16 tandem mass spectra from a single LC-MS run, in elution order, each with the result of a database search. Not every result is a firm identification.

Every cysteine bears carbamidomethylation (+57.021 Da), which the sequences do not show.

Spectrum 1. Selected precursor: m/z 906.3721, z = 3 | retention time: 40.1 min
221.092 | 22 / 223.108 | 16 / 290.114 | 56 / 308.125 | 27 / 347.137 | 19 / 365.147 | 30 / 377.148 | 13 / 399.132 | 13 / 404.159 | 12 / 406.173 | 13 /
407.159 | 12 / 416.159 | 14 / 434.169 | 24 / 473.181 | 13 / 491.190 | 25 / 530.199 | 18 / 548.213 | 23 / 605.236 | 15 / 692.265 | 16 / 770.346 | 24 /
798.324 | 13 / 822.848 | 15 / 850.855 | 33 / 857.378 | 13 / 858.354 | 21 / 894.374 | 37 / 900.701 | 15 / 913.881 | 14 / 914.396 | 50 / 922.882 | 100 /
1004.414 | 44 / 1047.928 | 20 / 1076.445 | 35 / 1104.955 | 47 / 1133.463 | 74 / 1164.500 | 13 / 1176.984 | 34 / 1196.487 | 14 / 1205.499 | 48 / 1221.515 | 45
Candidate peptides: not identified

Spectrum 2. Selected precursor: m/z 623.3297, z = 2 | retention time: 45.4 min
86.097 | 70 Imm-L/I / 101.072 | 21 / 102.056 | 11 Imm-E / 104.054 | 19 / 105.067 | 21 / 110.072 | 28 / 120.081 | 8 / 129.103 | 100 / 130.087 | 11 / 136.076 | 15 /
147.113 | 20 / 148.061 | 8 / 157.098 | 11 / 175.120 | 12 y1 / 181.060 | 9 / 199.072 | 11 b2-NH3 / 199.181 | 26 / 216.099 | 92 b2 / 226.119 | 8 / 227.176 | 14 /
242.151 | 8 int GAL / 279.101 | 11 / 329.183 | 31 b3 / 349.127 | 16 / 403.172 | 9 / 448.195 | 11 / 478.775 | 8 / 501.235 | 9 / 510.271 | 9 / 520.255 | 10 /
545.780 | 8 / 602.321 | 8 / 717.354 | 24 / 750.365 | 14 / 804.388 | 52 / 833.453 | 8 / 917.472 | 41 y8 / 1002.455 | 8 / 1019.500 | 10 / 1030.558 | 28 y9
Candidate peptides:
1) TNIEKDGALER: 50%

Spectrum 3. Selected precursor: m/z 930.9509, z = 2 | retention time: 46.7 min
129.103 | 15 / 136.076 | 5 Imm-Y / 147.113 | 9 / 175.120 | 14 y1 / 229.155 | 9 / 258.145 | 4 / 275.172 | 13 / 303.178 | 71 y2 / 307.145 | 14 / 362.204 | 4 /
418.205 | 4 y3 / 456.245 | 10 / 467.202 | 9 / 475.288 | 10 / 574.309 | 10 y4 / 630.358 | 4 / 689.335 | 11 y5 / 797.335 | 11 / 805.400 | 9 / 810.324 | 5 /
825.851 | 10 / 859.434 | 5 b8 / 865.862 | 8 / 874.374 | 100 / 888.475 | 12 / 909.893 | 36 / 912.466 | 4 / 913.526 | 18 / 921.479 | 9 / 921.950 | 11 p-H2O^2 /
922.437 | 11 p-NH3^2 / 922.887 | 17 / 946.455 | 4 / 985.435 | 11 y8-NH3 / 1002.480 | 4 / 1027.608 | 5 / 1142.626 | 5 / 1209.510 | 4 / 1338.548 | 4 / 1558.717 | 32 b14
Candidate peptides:
1) GYLNSPQVPTDDRDQR: 90%
Molecular formula: C77H121N25O29; Protein: Uncharacterized protein (NEMVEDRAFT_v1g242643, A7S3P6); Taxon: Nematostella vectensis; Stretches of unproven order: G1-V8, P9-D11

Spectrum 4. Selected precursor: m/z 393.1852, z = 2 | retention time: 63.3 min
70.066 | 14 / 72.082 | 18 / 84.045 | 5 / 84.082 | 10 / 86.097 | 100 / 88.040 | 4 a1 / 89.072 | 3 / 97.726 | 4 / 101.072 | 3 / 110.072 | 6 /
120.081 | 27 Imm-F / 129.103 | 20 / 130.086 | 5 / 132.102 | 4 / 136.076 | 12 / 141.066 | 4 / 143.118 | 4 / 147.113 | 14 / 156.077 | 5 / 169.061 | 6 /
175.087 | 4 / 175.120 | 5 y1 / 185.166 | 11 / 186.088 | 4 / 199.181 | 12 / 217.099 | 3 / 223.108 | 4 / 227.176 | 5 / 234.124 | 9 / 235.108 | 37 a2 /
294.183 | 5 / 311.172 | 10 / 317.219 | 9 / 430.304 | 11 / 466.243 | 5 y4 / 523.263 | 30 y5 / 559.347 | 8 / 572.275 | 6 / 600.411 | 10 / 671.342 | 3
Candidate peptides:
1) DFGGFSR: 55%

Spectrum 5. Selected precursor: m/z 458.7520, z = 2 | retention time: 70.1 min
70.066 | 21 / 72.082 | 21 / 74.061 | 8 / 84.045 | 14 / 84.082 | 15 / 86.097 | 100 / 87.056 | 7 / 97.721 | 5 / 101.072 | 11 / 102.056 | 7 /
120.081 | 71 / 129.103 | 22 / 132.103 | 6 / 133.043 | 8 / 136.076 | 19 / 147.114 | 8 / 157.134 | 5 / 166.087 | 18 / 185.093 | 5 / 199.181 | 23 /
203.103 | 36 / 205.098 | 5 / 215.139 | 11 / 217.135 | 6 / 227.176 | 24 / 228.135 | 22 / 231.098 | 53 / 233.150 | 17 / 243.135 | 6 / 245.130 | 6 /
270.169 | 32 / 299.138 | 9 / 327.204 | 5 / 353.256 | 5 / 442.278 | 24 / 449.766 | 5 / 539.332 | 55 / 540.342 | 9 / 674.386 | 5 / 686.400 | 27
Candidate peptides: no reliable match

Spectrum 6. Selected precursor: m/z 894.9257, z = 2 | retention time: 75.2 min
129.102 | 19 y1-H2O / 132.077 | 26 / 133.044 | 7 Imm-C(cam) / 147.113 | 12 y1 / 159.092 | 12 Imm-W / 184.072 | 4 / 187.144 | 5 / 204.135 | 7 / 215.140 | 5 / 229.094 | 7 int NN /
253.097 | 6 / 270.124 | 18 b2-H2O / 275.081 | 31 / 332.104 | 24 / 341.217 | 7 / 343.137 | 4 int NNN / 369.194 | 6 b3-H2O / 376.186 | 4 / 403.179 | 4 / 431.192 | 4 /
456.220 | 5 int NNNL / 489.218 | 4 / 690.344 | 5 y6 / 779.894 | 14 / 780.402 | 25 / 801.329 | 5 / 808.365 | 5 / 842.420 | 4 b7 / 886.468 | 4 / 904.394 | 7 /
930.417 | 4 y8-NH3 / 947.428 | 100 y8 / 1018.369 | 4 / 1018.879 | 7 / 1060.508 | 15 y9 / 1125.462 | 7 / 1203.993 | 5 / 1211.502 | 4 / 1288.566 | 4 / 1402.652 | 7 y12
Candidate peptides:
1) WTVNNNLPCTDNNVK: 90%
Molecular formula: C75H117N23O26S; Protein: Uncharacterized protein (NEMVEDRAFT_v1g211848, A7SGB4); Taxon: Nematostella vectensis; Stretches of unproven order: W1-V3, P8-C9, T10-V14

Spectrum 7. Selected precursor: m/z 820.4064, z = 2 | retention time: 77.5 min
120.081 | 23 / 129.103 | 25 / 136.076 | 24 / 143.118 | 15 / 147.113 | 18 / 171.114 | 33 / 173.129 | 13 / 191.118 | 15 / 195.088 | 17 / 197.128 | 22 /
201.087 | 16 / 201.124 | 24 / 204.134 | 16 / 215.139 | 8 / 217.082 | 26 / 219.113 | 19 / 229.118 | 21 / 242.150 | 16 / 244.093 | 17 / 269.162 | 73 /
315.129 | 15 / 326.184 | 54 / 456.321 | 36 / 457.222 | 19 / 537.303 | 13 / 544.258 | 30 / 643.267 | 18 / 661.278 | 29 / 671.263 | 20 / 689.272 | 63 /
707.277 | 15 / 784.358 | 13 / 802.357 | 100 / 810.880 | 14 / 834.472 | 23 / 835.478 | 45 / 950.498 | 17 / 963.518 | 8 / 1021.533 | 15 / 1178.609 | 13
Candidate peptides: no reliable match

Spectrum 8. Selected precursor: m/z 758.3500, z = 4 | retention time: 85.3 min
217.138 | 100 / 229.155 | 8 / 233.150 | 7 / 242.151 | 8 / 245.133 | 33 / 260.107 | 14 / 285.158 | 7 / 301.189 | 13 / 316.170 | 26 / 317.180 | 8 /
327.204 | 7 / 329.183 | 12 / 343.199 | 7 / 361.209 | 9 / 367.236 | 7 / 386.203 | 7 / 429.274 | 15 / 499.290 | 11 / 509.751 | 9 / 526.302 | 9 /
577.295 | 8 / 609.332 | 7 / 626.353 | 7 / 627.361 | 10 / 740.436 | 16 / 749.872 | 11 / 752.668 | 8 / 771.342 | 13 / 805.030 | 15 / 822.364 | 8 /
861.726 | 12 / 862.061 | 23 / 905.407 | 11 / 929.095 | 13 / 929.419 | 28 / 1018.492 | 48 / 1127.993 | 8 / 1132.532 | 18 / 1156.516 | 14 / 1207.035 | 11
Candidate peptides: not identified

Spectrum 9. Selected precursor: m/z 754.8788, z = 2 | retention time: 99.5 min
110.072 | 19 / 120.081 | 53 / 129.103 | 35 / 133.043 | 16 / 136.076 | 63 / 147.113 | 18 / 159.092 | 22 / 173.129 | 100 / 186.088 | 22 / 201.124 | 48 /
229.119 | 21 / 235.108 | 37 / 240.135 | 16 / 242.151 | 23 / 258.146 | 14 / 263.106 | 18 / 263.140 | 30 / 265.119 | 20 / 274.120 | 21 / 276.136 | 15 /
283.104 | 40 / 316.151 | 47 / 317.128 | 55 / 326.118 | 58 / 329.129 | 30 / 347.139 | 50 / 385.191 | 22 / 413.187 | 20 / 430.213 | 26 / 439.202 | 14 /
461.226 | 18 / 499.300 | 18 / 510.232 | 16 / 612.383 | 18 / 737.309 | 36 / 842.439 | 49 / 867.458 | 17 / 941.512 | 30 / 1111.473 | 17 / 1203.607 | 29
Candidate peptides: no confident match

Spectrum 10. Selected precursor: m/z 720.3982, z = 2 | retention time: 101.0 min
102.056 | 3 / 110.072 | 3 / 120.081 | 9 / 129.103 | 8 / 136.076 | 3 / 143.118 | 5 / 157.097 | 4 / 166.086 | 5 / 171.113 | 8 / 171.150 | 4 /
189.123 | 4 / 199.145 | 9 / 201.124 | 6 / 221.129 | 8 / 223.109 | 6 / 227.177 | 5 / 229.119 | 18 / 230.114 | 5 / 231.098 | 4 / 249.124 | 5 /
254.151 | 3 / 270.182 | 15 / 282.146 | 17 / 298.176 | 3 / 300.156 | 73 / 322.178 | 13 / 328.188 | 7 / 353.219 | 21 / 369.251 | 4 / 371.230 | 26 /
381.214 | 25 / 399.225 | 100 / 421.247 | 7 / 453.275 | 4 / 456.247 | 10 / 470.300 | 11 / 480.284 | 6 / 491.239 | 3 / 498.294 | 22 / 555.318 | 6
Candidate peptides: no reliable match

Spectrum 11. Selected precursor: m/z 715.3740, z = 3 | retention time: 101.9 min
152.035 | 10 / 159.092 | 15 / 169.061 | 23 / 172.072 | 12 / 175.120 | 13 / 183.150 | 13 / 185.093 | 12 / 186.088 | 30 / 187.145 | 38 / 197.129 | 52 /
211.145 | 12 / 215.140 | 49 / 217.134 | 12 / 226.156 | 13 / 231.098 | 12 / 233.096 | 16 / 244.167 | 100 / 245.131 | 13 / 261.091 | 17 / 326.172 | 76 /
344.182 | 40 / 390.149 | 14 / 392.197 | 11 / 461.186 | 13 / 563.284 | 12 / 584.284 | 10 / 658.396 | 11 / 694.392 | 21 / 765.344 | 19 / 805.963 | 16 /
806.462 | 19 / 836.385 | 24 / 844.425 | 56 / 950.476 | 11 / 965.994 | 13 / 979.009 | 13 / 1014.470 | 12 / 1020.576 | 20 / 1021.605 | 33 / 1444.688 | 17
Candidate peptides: no reliable match

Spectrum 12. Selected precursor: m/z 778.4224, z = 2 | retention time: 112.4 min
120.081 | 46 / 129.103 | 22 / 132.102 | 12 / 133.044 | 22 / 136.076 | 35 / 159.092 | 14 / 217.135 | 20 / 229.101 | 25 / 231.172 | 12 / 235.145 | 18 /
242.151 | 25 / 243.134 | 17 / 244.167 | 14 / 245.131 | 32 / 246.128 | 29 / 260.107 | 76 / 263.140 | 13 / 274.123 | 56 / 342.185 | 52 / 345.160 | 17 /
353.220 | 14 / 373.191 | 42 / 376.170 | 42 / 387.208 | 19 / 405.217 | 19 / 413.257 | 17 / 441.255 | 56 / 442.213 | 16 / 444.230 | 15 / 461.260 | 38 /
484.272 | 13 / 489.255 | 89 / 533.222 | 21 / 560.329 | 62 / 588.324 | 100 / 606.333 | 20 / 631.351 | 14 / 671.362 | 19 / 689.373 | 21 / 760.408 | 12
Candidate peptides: not identified

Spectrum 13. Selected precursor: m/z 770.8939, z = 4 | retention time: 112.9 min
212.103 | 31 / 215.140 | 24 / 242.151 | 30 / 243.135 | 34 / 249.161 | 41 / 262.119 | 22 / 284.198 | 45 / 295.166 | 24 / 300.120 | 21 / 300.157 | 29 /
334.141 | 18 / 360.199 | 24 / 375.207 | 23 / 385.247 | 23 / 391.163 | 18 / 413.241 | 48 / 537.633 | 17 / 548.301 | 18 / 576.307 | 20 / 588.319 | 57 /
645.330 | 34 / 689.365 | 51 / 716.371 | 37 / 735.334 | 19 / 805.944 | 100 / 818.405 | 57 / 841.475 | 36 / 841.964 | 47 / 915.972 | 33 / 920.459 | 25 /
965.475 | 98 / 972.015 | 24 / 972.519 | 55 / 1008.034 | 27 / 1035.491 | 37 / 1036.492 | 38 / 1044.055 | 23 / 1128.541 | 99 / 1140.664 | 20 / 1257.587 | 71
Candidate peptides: no confident match

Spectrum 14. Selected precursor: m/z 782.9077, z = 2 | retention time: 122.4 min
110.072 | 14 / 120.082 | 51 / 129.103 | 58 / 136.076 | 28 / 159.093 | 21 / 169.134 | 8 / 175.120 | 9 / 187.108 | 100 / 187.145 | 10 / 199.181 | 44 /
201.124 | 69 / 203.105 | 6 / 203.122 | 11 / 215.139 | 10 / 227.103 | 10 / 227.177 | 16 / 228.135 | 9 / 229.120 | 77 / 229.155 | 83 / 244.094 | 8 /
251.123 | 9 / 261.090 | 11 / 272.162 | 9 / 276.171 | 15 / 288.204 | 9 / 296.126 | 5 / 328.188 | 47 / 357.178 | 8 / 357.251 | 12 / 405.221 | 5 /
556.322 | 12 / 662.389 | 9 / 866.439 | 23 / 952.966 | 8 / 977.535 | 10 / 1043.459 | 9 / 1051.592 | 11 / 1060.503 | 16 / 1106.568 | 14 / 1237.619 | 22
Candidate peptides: no reliable match

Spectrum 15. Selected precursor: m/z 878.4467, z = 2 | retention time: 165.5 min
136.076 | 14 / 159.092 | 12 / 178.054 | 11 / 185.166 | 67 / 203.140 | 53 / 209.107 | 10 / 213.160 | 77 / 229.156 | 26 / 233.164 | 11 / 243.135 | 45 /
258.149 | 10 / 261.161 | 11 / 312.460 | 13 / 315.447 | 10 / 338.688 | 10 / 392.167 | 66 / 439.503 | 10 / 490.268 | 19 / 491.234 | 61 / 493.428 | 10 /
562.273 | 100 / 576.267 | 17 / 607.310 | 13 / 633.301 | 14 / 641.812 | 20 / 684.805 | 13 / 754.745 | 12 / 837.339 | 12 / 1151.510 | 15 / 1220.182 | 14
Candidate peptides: none found

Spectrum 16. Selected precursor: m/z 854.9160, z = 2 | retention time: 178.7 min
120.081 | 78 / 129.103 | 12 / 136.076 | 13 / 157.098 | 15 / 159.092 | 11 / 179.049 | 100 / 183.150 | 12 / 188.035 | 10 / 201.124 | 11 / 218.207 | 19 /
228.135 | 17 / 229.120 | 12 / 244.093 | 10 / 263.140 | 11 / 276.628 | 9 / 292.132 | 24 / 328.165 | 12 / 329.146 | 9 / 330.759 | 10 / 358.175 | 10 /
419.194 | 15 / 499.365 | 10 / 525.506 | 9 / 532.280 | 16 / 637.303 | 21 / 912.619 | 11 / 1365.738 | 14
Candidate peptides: not identified

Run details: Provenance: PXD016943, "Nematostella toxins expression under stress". The sample comes from Nematostella vectensis. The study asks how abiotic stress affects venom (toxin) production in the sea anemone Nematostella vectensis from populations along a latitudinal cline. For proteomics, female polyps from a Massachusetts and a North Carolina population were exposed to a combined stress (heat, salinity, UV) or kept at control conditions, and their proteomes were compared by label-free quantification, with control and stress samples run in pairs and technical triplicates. Cleaved with trypsin. Recorded with HCD fragmentation (instrument: Q Exactive).